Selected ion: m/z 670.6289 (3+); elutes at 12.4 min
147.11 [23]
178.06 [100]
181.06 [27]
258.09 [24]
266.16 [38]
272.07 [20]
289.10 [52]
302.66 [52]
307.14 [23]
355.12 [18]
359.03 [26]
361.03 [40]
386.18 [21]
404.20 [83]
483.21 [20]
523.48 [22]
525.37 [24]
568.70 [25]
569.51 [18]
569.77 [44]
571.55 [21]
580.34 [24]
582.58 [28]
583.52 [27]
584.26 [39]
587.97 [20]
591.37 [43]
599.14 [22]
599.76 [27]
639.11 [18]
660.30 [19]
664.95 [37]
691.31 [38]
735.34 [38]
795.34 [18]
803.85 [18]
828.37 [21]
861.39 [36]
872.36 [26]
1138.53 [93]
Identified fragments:
147.11,y1
307.14,y2
404.20,y3
691.31,y6
828.37,y7
1138.53,y11
569.77,y11++
861.39,y16++
289.10,b2
660.30,b12++
803.85,b15++
386.18,y3-H2O
272.07,b2-NH3
795.34,b15-NH3++
664.95,p-NH3+++
258.09,int(PC[+57.0215])
266.16,int(HK)
355.12,int(GC[+57.0215]H)
483.21,int(GC[+57.0215]HK)
Ranked matches:
- C[+57.0215]QTGC[+57.0215]HKPGVGHGTEPC[+57.0215]K [probable]
PTMs: carbamidomethylation on C1, carbamidomethylation on C5 and carbamidomethylation on C17
Molecular formula: C80H128N28O27S3
Calculated mass: 2008.8666 Da
Precursor mass error: -0.9 ppm
Matched intensity: 49%
Bond coverage: 7 of 17
Protein match: Expressed conserved protein (EmuJ_000108800, A0A087VYA2)
Position in protein: 30-47
Taxon: Echinococcus multilocularis
Order not fixed by the main ion series: C1-Q2, T3-K7, P8-G11, G13-E15

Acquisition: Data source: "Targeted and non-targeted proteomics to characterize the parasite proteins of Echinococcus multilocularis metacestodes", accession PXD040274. Organism(s): Echinococcus multilocularis. Sample details: material: metacestode vesicle tissue; method: nanoLC C18, Q Exactive, data-dependent label-free. The digesting enzyme was trypsin. Fragmentation technique: HCD.